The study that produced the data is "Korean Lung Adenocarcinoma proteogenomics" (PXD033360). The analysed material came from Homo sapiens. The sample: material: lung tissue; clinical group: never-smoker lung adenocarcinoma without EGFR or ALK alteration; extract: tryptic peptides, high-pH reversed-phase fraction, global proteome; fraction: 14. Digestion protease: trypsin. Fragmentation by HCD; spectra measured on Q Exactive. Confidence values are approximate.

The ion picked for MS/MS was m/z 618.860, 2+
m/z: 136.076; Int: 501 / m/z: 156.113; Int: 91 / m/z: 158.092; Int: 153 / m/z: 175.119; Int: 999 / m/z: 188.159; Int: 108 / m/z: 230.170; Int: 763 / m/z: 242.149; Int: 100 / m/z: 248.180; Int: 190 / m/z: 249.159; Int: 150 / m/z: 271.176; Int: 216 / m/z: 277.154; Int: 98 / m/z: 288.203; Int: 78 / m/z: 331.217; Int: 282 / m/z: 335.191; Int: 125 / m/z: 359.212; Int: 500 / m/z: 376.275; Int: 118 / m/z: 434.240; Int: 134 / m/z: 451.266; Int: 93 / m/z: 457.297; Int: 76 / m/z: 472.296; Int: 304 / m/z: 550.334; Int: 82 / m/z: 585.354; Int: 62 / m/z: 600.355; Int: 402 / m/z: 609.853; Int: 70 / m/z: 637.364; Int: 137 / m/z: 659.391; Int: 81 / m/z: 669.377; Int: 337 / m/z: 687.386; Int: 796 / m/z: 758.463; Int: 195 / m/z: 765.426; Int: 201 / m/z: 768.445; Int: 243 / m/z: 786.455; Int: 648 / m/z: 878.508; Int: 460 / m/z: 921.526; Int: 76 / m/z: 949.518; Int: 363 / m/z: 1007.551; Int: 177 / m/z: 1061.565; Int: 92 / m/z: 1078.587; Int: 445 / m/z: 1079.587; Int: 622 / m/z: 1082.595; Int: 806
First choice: (+229.16)-EIQSVYIR
Chance of being right: 99%
Modified residues: a TMT 6/10/11-plex tag on the N-terminus
Matched intensity: 74%
Bonds covered: 7 of 7
From protein: Pygopus homolog 2 (PYGO2, Q9BRQ0)
Position in protein: 387-394
What each peak is:
m/z: 136.076; Int: 501 (Y immonium) / m/z: 156.113; Int: 91 (?) / m/z: 158.092; Int: 153 (y1-NH3) / m/z: 175.119; Int: 999 (y1) / m/z: 188.159; Int: 108 (?) / m/z: 230.170; Int: 763 (tag ion) / m/z: 242.149; Int: 100 (internal IQ) / m/z: 248.180; Int: 190 (?) / m/z: 249.159; Int: 150 (internal YI-CO) / m/z: 271.176; Int: 216 (y2-NH3) / m/z: 277.154; Int: 98 (internal YI) / m/z: 288.203; Int: 78 (y2) / m/z: 331.217; Int: 282 (a1) / m/z: 335.191; Int: 125 (?) / m/z: 359.212; Int: 500 (b1) / m/z: 376.275; Int: 118 (?) / m/z: 434.240; Int: 134 (y3-NH3) / m/z: 451.266; Int: 93 (y3) / m/z: 457.297; Int: 76 (?) / m/z: 472.296; Int: 304 (b2) / m/z: 550.334; Int: 82 (y4) / m/z: 585.354; Int: 62 (?) / m/z: 600.355; Int: 402 (b3) / m/z: 609.853; Int: 70 (prec-H2O++) / m/z: 637.364; Int: 137 (y5) / m/z: 659.391; Int: 81 (a4) / m/z: 669.377; Int: 337 (b4-H2O) / m/z: 687.386; Int: 796 (b4) / m/z: 758.463; Int: 195 (a5) / m/z: 765.426; Int: 201 (y6) / m/z: 768.445; Int: 243 (b5-H2O) / m/z: 786.455; Int: 648 (b5) / m/z: 878.508; Int: 460 (y7) / m/z: 921.526; Int: 76 (a6) / m/z: 949.518; Int: 363 (b6) / m/z: 1007.551; Int: 177 (?) / m/z: 1061.565; Int: 92 (?) / m/z: 1078.587; Int: 445 (?) / m/z: 1079.587; Int: 622 (?) / m/z: 1082.595; Int: 806 (?)